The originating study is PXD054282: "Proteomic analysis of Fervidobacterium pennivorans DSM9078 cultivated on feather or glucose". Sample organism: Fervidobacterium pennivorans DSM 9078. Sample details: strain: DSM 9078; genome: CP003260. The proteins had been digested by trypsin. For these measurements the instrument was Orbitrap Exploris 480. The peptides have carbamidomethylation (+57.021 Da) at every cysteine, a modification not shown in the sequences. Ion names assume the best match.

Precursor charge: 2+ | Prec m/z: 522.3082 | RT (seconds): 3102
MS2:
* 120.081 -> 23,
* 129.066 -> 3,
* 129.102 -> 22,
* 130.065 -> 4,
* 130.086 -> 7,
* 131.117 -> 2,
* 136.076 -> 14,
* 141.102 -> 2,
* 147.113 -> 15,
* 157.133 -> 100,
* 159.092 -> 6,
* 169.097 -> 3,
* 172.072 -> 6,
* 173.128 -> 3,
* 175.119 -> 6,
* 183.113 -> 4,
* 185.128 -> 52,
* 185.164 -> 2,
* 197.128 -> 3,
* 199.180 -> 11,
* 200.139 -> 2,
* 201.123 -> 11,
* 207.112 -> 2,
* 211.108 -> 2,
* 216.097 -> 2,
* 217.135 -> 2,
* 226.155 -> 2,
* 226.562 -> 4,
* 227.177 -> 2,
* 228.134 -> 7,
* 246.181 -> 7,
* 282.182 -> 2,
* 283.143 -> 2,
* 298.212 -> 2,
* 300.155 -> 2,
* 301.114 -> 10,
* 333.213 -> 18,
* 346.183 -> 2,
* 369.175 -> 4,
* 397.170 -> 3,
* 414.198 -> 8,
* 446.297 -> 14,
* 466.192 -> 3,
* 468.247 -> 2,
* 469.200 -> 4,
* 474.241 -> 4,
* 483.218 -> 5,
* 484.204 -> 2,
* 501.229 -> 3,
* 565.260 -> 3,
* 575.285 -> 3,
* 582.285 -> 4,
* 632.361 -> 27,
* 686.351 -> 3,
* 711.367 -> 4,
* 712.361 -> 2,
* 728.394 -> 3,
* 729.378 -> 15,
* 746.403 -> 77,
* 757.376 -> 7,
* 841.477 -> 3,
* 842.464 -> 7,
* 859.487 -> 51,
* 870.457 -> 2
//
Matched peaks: 147.113 = y1 +K, 246.181 = y2 +V, 333.213 = y3 +S, 446.297 = y4 +L, 632.361 = y6 +GE, 746.403 = y7 +N, 859.487 = y8 +I, 185.128 = b2 +AL, 298.212 = b3 +I, 129.102 = y1-H2O, 130.086 = y1-NH3, 728.394 = y7-H2O, 729.378 = y7-NH3, 841.477 = y8-H2O, 842.464 = y8-NH3, 157.133 = a2, 172.072 = internal NG, 173.128 = internal LS-CO, 183.113 = internal LS-H2O, 199.180 = internal LI-CO, 200.139 = internal IN-CO, 201.123 = internal LS, 227.177 = internal LI, 228.134 = internal IN, 300.155 = internal GEL, 301.114 = internal NGE, 414.198 = internal INGE
Best match: ALINGELSVK
Match confidence: 99%
Modifications: none | Formula: C46H82N12O15 | Monoisotopic mass: 1042.6023 Da | Precursor error: -0.4 ppm | Intensity explained: 77% | Bond coverage: 7 of 9 | From protein: Metal-dependent carboxypeptidase (Ferpe_0864, H9UBT5) | Taxon: Fervidobacterium pennivorans | Precursor neutral mass: 1042.602 Da